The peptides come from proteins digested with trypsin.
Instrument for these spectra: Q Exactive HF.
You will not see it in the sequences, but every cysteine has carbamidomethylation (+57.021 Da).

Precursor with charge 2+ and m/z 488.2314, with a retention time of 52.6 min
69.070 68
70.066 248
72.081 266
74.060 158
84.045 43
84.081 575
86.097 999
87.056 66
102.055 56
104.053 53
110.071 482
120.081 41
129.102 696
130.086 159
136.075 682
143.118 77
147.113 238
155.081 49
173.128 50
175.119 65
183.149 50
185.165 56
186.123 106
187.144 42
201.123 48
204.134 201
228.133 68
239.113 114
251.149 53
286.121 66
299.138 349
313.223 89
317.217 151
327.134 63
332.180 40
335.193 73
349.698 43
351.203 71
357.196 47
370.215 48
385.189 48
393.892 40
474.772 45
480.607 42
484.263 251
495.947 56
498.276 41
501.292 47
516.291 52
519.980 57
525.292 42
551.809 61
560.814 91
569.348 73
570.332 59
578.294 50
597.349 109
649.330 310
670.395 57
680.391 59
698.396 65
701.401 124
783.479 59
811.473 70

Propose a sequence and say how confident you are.
YYAGWSTK
Estimated confidence: secure

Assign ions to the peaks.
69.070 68 unassigned
70.066 248 unassigned
72.081 266 unassigned
74.060 158 Imm-T
84.045 43 unassigned
84.081 575 Imm-K-NH3
86.097 999 unassigned
87.056 66 unassigned
102.055 56 unassigned
104.053 53 unassigned
110.071 482 unassigned
120.081 41 unassigned
129.102 696 y1-H2O
130.086 159 y1-NH3
136.075 682 Imm-Y
143.118 77 unassigned
147.113 238 y1
155.081 49 unassigned
173.128 50 unassigned
175.119 65 unassigned
183.149 50 unassigned
185.165 56 unassigned
186.123 106 unassigned
187.144 42 unassigned
201.123 48 unassigned
204.134 201 unassigned
228.133 68 unassigned
239.113 114 unassigned
251.149 53 unassigned
286.121 66 unassigned
299.138 349 a2
313.223 89 unassigned
317.217 151 unassigned
327.134 63 b2
332.180 40 unassigned
335.193 73 y3
349.698 43 unassigned
351.203 71 unassigned
357.196 47 unassigned
370.215 48 unassigned
385.189 48 unassigned
393.892 40 unassigned
474.772 45 unassigned
480.607 42 unassigned
484.263 251 unassigned
495.947 56 unassigned
498.276 41 unassigned
501.292 47 unassigned
516.291 52 unassigned
519.980 57 unassigned
525.292 42 unassigned
551.809 61 unassigned
560.814 91 unassigned
569.348 73 unassigned
570.332 59 unassigned
578.294 50 y5
597.349 109 unassigned
649.330 310 y6
670.395 57 unassigned
680.391 59 unassigned
698.396 65 unassigned
701.401 124 unassigned
783.479 59 unassigned
811.473 70 unassigned

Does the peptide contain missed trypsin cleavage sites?
There are none.

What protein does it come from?
Aldehyde dehydrogenase (BATR1942_08325, A0ABM5LXD2), residues 130 to 137.

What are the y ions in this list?
y1, y3, y5 and y6.